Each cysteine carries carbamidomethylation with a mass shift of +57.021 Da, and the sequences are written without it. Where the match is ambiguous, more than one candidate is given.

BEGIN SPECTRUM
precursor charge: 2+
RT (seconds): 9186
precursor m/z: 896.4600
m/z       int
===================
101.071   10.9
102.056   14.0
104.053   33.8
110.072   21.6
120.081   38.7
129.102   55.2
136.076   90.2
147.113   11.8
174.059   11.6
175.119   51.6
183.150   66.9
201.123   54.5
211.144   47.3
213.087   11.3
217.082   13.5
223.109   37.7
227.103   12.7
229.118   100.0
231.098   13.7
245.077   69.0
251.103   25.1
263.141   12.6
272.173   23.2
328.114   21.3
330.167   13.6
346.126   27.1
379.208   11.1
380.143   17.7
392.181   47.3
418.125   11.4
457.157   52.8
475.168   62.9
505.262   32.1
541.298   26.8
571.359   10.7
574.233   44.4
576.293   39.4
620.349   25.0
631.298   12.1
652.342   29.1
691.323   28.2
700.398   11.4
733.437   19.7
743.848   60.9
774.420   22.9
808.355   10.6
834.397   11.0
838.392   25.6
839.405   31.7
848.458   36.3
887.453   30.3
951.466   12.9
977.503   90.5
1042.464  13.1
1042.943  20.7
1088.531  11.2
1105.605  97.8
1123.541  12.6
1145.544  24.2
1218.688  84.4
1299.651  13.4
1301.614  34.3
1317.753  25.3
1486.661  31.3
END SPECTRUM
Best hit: DETEVLKEDIIQGFR
Probability correct: 99%
PTMs: none | Chemical formula: C78H126N20O28 | Calculated monoisotopic mass: 1790.9050 Da | Precursor mass error: +0.2 ppm | Explained intensity: 51% | Backbone bonds with an ion: 11 of 14 | Protein match: X-ray repair cross-complementing protein 5 (XRCC5, P13010) | Residues: 301-315 | Protein's organism: Homo sapiens | Observed mass: 1790.905 Da
Peak identities:
  229.118 int(EV)
  1105.605 y9
  977.503 y8
  1218.688 y10
  245.077 b2
  475.168 b4
  201.123 int(EV-CO)
  457.157 b4-H2O
  175.119 y1
  574.233 b5
  120.081 imm. F
  848.458 y7
  887.453 p-H2O++
  346.126 b3
  1317.753 y11
  620.349 y5
  774.420 y13++
  328.114 b3-H2O
  733.437 y6
  102.056 imm. E
  231.098 int(ET)
  330.167 int(TEV)
  217.082 a2
  1042.464 b9-NH3
  213.087 int(ET-H2O)
  379.208 y3
  101.071 imm. Q

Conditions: The sample was sourced from Homo sapiens. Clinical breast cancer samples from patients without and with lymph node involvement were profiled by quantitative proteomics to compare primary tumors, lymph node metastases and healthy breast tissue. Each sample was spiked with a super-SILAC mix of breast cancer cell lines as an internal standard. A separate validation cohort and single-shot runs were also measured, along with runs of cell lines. Experimental condition: material: cell line. Fragmentation: HCD.